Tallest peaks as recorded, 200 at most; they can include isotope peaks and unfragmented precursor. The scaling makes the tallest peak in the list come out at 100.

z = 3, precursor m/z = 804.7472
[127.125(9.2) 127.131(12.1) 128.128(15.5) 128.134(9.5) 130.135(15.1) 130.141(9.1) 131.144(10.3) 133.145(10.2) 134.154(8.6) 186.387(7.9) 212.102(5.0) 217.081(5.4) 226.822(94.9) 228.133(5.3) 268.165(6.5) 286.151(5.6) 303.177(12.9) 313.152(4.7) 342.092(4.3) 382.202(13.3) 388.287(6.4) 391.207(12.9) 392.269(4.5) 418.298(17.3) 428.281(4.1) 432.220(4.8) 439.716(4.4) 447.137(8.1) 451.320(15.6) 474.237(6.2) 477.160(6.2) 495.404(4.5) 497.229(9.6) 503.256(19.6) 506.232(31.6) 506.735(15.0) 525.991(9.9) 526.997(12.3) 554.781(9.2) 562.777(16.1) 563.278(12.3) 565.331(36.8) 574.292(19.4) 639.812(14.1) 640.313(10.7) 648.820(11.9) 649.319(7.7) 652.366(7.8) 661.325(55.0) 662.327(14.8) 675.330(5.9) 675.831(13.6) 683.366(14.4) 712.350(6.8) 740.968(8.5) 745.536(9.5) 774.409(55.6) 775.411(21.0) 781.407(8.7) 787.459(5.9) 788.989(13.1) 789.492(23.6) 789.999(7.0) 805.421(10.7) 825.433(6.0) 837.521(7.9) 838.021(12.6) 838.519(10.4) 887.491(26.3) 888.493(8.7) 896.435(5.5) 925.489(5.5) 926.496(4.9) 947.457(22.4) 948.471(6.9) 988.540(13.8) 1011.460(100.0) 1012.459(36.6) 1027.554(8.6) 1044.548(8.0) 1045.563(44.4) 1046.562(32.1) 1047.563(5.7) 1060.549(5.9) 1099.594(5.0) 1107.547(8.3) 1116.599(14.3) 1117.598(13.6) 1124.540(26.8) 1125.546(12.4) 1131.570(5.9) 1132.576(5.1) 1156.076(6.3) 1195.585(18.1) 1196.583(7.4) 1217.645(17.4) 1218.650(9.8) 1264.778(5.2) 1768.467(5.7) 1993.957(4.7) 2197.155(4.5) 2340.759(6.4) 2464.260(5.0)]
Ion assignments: reporter (127.125) | reporter (127.131) | reporter (128.128) | reporter (128.134) | reporter (130.135) | reporter (130.141) | reporter (131.144) | reporter (133.145) | reporter (134.154) | internal SE (217.081) | y2-NH3 (286.151) | y2 (303.177) | b1 (418.298) | y3 (432.220) | internal SEDD (447.137) | y4 (503.256) | b2 (565.331) | y5 (574.292) | b3 (652.366) | y6 (661.325) | y6 13C (662.327) | y7 (774.409) | y7 13C (775.411) | b4 (781.407) | y8 (887.491) | y8 13C (888.493) | b5 (896.435) | b6-CH4SO (947.457) | y9 (988.540) | b6 (1011.460) | b6 13C (1012.459) | y10-H2O (1027.554) | y10 (1045.563) | y10 13C (1046.562) | y10 13C2 (1047.563) | b7-CH4SO (1060.549) | y11 (1116.599) | y11 13C (1117.598) | b7 (1124.540) | b7 13C (1125.546) | b8 (1195.585) | b8 13C (1196.583) | y12 (1217.645) | y12 13C (1218.650)
Match: [TMTpro]-LM[Oxidation]SEDDLATAGTILSAAEQR
Posterior probability: 0.99
Next best: none found
Molecular formula: C94[13C]7H171N25[15N]2O38S
Calculated mass: 2411.2175 Da
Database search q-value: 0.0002
Source protein: Ribonuclease R (vacB, Q6MQN7)
Location: 515-534
Neutral mass: 2411.220 Da
Order not shown by the fragments: Q19-R20

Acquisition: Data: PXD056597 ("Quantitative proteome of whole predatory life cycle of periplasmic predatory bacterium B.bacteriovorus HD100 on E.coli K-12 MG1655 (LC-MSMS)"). This one is from Bdellovibrio bacteriovorus HD100. Sample conditions: strain: HD100 and K-12 MG1655; material: cell pellet; genotype: wild type; medium: Ca/HEPES buffer. The digesting enzyme was trypsin. Measured on Orbitrap Fusion Lumos.